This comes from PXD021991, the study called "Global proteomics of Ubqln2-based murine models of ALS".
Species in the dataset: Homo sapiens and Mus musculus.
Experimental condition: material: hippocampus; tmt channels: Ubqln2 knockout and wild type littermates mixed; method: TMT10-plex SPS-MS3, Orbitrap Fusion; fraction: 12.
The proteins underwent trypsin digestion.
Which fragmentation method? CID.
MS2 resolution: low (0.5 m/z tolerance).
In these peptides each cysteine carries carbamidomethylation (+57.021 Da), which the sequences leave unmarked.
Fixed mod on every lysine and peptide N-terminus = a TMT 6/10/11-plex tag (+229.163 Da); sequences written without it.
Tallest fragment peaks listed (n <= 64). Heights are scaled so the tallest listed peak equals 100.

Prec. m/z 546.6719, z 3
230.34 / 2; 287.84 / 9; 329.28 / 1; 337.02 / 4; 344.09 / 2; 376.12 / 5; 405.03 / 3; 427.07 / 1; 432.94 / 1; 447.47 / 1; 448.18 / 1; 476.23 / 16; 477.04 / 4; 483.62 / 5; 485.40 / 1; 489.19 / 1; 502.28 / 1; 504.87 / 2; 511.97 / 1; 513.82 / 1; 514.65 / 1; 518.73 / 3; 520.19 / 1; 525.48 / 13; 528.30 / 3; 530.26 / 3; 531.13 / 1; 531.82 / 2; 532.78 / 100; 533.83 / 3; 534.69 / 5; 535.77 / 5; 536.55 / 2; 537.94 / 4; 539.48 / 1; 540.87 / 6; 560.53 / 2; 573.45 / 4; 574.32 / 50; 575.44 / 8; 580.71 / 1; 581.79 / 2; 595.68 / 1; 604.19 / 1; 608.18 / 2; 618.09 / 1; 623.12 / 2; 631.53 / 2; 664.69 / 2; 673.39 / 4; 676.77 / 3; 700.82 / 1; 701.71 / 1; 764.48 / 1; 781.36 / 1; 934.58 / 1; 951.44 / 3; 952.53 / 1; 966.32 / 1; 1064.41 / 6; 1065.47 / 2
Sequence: NAPPTAIGIPTK
How sure: 50%
Also possible: NAPPTALGIPTK 50%
I/L variants: identical fragment masses.
Explained peaks (best match): 532.78: b9++ | 574.32: y3 | 476.23: b8++ | 287.84: y3++ | 575.44: y3 M+1 | 1064.41: b9 | 376.12: y1 | 951.44: b8 | 1065.47: b9 M+1 | 952.53: b8 M+1